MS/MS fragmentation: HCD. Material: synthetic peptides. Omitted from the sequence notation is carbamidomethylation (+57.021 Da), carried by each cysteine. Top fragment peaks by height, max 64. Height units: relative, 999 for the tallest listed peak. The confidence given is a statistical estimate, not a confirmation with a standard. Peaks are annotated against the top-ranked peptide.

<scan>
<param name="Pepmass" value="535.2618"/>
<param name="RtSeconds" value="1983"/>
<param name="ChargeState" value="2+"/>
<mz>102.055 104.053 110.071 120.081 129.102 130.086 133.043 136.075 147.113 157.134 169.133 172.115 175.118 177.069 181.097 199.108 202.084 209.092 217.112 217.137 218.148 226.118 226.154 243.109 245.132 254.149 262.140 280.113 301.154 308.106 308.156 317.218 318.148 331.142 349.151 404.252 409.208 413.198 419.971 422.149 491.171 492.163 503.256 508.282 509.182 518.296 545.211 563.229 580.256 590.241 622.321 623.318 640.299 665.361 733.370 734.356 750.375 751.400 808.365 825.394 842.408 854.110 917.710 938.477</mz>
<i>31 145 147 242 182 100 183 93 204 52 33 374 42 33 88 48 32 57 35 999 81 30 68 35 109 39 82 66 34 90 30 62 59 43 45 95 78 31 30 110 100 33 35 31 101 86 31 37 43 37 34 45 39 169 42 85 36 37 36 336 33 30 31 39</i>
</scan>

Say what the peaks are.
y1 +K (147.113); y2 +A (218.148); y3 +V (317.218); y4 +S (404.252); y5 +N (518.296); y6 +F (665.361); y7 +C (825.394); y7++ (413.198); y8 +I (938.477); b2 +MI (245.132); y1-H2O (129.102); y1-NH3 (130.086); y7-NH3 (808.365); a2 (217.137); internal-NS (202.084); internal-CF-CO (280.113); internal-CF (308.106); internal-FNS-H2O (331.142); internal-FNS (349.151); internal-CFN (422.149); internal-CFNS (509.182); immonium M (104.053); immonium F (120.081); immonium C(cam) (133.043)

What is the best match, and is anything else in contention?
MICFNSVAK
Estimated probability: 99%
Alternative assignments: none

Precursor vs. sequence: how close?
The theoretical value, m/z 535.2621, yields a relative error of -0.5 ppm.

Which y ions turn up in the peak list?
y1, y2, y3, y4, y5, y6, y7 and y8.

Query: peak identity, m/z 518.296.
m/z 518.296: y5, the last 5 residues (NSVAK), charge 1+.

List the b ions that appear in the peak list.
b2.